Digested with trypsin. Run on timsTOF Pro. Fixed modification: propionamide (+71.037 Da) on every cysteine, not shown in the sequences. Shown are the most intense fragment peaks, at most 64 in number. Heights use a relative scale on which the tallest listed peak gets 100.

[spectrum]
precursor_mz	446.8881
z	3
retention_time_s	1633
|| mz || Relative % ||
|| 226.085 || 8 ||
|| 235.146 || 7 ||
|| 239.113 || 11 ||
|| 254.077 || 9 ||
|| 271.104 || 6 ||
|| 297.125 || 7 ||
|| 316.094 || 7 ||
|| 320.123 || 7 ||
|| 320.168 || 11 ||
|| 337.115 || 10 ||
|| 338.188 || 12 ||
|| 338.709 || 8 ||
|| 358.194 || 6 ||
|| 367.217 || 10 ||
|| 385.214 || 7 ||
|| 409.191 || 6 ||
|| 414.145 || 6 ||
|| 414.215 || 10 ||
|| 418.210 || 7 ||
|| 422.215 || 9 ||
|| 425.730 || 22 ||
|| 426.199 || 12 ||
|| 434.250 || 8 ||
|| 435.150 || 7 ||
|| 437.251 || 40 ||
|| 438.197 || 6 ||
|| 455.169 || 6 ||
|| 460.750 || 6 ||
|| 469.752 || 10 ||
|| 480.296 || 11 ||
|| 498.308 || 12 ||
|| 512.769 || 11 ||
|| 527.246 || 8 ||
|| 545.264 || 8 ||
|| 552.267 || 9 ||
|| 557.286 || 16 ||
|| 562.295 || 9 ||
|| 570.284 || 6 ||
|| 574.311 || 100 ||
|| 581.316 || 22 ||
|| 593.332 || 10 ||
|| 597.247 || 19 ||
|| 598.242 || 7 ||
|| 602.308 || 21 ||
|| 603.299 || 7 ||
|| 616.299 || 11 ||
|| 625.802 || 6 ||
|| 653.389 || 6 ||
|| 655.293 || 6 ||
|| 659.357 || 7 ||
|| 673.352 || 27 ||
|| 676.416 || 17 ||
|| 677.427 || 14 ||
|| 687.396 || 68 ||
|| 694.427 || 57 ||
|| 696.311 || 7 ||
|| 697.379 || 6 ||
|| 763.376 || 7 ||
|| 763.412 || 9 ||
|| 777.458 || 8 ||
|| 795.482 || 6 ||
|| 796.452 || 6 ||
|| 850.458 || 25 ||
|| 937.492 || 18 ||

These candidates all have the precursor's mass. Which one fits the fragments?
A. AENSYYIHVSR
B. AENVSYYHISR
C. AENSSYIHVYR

AENSSYIHVYR (C). Matched fragment ions of the b and y series: 2 for A, 2 for B and 7 for C.

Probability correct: 99%
Labelled peaks: 414.215 (int(YIH)); 425.730 (y6 2+); 437.251 (y3); 512.769 (y8 2+); 557.286 (y4-NH3); 574.311 (y4); 625.802 (y10-NH3 2+); 687.396 (y5); 850.458 (y6); 937.492 (y7)